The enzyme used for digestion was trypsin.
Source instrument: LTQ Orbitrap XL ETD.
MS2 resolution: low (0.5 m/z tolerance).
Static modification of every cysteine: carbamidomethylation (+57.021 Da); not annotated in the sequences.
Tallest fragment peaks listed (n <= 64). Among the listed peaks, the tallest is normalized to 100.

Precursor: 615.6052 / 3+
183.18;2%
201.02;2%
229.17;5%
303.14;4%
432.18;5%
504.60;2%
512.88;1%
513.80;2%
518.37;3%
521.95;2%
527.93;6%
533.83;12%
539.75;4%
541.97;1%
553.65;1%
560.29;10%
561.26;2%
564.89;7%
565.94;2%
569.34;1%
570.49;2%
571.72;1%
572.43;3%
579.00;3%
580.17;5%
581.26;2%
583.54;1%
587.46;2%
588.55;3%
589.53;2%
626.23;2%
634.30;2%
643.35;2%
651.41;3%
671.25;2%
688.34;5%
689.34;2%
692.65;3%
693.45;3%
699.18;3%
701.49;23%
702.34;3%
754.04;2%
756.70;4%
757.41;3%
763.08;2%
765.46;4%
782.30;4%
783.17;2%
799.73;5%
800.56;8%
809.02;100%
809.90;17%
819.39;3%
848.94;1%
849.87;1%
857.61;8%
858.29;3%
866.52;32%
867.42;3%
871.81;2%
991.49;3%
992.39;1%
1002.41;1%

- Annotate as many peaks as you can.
  y2+ +QR: 303.14
y3+ +E: 432.18
y4+ +Q: 560.29
y5+ +Q: 688.34
y6+ +M: 819.39
y8+ +GD: 991.49
y9++ +H: 564.89
y11++ +CL: 701.49
y12++ +Q: 765.46
y13++ +S: 809.02
y14++ +D: 866.52
b2+ +LD: 229.17
b9++: 513.80
y13-NH3++: 800.56
y13-H2O+++: 533.83
y14-H2O++: 857.61
y4+ M+1: 561.26
y5+ M+1: 689.34
y8+ M+1: 992.39

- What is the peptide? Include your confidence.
  LDSQCLHGDMQQEQR
Confidence in the match: very strong